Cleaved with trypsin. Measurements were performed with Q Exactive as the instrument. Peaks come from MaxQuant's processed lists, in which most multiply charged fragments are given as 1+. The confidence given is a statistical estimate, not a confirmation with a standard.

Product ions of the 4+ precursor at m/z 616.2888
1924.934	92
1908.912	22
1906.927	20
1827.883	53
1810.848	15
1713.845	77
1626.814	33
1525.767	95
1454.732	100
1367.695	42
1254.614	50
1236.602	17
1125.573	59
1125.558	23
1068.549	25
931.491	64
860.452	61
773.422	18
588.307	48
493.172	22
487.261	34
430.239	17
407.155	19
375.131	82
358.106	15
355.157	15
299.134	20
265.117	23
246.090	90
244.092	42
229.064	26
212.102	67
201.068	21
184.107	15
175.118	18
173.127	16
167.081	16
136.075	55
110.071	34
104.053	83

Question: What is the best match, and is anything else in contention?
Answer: MNEYPNSTASIEGHASK[+57.0215]TGPSAR
Est. probability: 0.90
Alternatives: none in contention

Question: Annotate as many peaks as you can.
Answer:
- M immonium, 104.053
- H immonium, 110.071
- Y immonium, 136.075
- y_1, 175.118
- internal PN-CO, 184.107
- internal PN, 212.102
- b_2-NH3, 229.064
- internal NE, 244.092
- b_2, 246.090
- internal PNS, 299.134
- b_3-NH3, 358.106
- b_3, 375.131
- internal NEY, 407.155
- y_4, 430.239
- y_5, 487.261
- y_6, 588.307
- y_7, 773.422
- y_8, 860.452
- y_9, 931.491
- y_10, 1068.549
- y_11, 1125.573
- y_12-H2O, 1236.602
- y_12, 1254.614
- y_13, 1367.695
- y_14, 1454.732
- y_15, 1525.767
- y_16, 1626.814
- y_17, 1713.845
- y_18-NH3, 1810.848
- y_18, 1827.883
- y_19-H2O, 1906.927
- y_19, 1924.934